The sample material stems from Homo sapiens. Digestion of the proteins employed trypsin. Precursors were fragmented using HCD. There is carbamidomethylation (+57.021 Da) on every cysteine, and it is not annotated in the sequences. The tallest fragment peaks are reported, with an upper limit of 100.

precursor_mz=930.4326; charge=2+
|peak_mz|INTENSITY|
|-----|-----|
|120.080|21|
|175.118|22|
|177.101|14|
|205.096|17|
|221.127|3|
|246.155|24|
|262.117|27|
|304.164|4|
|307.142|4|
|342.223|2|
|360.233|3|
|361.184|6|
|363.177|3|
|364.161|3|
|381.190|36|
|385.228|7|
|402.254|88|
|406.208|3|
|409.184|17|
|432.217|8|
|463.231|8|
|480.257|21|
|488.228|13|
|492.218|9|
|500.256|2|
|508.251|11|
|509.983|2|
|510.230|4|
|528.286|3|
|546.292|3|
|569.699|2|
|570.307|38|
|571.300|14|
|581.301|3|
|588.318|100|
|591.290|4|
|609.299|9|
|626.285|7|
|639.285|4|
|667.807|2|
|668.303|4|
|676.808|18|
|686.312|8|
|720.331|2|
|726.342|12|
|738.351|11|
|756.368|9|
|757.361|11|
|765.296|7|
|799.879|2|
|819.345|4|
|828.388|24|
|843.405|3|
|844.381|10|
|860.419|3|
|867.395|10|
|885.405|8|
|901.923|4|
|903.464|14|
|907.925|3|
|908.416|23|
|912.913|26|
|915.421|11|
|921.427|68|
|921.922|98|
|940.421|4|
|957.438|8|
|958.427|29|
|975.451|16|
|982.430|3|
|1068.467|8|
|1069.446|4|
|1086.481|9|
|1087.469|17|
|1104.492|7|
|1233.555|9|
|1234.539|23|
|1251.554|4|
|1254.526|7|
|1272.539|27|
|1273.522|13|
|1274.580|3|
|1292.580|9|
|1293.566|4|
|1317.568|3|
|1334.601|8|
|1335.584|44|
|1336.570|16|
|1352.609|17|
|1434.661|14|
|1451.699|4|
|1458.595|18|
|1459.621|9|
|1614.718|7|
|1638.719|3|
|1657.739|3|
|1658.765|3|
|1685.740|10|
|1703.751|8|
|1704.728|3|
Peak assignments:
y5: 588.32
precursor-NH3^2: 921.92
y3: 402.25
precursor-H2O^2: 921.43
y12-NH3: 1335.58
y5-H2O: 570.31
a4: 381.19
y9-NH3: 958.43
b12: 1272.54
b3: 262.12
y15^2: 828.39
y2: 246.16
y11-NH3: 1234.54
y1: 175.12
a5: 480.26
imm. F: 120.08
b14: 1458.60
y12^2: 676.81
y10-NH3: 1087.47
y12: 1352.61
b4: 409.18
b2: 205.10
y9: 975.45
a2: 177.10
y13-NH3: 1434.66
y9^2: 488.23
y13^2: 726.34
b7-H2O: 738.35
b5: 508.25
y7-NH3: 757.36
b16: 1685.74
y8-NH3: 844.38
b8-H2O: 867.40
b10: 1086.48
b6: 609.30
y11-H2O: 1233.56
b7: 756.37
y12-H2O: 1334.60
y9-H2O: 957.44
y6-NH3: 686.31
b10-H2O: 1068.47
b8: 885.41
y10: 1104.49
b15: 1614.72
y3-NH3: 385.23
y11^2: 626.29
b12-H2O: 1254.53
y12-NH3^2: 668.30
y16^2: 901.92
y11: 1251.55
b6-H2O: 591.29
b10-NH3: 1069.45
int. GFV: 304.16
y8-H2O: 843.41
a6: 581.30
b9-NH3: 982.43
a16: 1657.74
y4-NH3: 500.26
y12-H2O^2: 667.81
y14^2: 799.88
Sequence: GFGFVTFENSADADRAR
ID confidence: almost certain
Alternatives: -
Formula: C81H118N24O27
Explained intensity: 81%
Residues whose order the peaks leave open: N9-S10, A11-D12, A13-D14